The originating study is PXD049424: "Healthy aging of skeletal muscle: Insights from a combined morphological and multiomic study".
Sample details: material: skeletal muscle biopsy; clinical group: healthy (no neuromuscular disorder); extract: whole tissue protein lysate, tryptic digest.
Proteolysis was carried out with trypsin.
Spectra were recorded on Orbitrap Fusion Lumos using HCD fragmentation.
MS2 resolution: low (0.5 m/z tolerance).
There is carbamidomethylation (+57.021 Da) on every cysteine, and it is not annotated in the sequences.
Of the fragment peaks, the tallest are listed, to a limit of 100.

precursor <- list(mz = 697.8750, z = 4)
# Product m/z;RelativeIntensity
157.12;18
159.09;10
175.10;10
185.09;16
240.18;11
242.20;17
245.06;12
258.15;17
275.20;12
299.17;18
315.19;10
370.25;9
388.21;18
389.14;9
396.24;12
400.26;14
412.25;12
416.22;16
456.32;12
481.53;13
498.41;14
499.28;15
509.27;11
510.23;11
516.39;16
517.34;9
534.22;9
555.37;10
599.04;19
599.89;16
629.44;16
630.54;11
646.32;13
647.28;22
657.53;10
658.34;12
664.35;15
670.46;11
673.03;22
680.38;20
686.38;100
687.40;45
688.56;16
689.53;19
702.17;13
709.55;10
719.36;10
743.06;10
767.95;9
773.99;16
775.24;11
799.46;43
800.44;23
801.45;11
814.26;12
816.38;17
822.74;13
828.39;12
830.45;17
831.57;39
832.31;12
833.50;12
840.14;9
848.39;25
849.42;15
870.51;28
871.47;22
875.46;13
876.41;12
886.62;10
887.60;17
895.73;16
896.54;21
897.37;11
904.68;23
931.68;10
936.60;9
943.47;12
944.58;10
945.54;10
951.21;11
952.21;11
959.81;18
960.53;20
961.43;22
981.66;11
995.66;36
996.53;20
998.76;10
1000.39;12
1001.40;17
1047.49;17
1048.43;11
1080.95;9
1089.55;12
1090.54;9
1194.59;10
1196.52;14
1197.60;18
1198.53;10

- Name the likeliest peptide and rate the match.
  - KEFEISNLQSKIEDEQALGIQLQK (almost certain, 99%)

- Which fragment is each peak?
  686.38 → y6
687.40 → y6 M+1
799.46 → y7
831.57 → b14^2
995.66 → b17^2
870.51 → y8
848.39 → b7
800.44 → y7 M+1
961.43 → b8
647.28 → b5
388.21 → y3
258.15 → b2
773.99 → b13^2
629.44 → y5
499.28 → y4-NH3
849.42 → b7 M+1
275.20 → y2
1089.55 → b9
943.47 → b8-H2O
743.06 → y13^2
709.55 → b12^2
534.22 → b4
370.25 → y3-H2O
1090.54 → b9 M+1